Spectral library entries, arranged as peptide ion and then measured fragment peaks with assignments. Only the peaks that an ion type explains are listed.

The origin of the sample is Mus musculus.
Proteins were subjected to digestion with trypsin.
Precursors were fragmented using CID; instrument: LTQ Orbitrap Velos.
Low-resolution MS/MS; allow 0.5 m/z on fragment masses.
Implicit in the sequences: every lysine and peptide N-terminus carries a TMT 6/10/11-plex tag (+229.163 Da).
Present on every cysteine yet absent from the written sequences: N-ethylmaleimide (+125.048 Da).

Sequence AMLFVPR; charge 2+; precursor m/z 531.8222
175.14(7) [y1]
255.10(21) [y2-NH3]
272.18(11) [y2]
301.21(12) [b1]
432.25(13) [b2]
517.18(31) [a3]
522.78(100) [precursor-H2O^2]
545.36(21) [b3]
631.39(12) [y5]
692.43(51) [b4]
762.40(29) [y6]
763.39(8) [y6 M+1]
791.45(81) [b5]
Probability correct: 99%

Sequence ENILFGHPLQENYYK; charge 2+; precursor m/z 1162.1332
473.28(8) [b2]
558.42(8) [a3]
586.37(13) [b3]
699.40(21) [b4]
700.26(7) [b4 M+1]
816.42(7) [y4]
846.46(25) [b5]
847.51(6) [b5 M+1]
903.37(21) [b6]
945.39(9) [y5]
983.05(11) [y14^2]
1012.52(29) [a7]
1040.60(51) [b7]
1041.56(10) [b7 M+1]
1073.51(9) [y6]
1074.47(6) [y6 M+1]
1119.54(9) [b8-H2O]
1283.58(100) [y8]
1284.58(25) [y8 M+1]
1378.60(6) [b10]
1402.80(7) [y9-H2O]
1420.75(10) [y9]
1477.64(37) [y10]
1478.67(9) [y10 M+1]
1507.72(10) [b11]
1624.78(30) [y11]
1625.86(7) [y11 M+1]
1737.81(12) [y12]
1784.82(5) [b13]
1947.92(7) [b14]
1964.91(5) [y14]
Probability correct: 99%

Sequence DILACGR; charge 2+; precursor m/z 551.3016
345.13(73) [b1]
443.16(30) [y3-NH3]
458.23(42) [b2]
531.30(31) [y4]
542.27(39) [precursor-H2O^2]
571.37(61) [b3]
642.38(92) [b4]
644.27(39) [y5]
757.42(100) [y6]
870.45(47) [b5]
927.41(35) [b6]
Probability correct: 99%

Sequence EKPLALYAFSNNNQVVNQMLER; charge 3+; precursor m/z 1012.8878
499.41(20) [b5^2]
555.77(18) [b6^2]
637.56(27) [b7^2]
673.13(75) [y11^2 or b8^2]
746.60(45) [b9^2]
790.43(94) [y6]
791.28(29) [y6 M+1]
889.45(62) [y7]
890.45(27) [y7 M+1]
904.31(49) [b12^2]
961.22(39) [b13^2]
988.53(26) [y8]
989.46(18) [y8 M+1]
1025.32(41) [b14^2]
1074.84(83) [b15^2]
1110.67(17) [b6]
1116.57(20) [y9]
1124.40(100) [b16^2]
1181.38(27) [b17^2]
1230.66(18) [y10]
1245.41(42) [b18^2]
1311.10(41) [b19^2]
1344.72(24) [y11 or b8]
1367.74(34) [b20^2]
1432.21(50) [b21^2]
1491.88(15) [b9]
Probability correct: 99%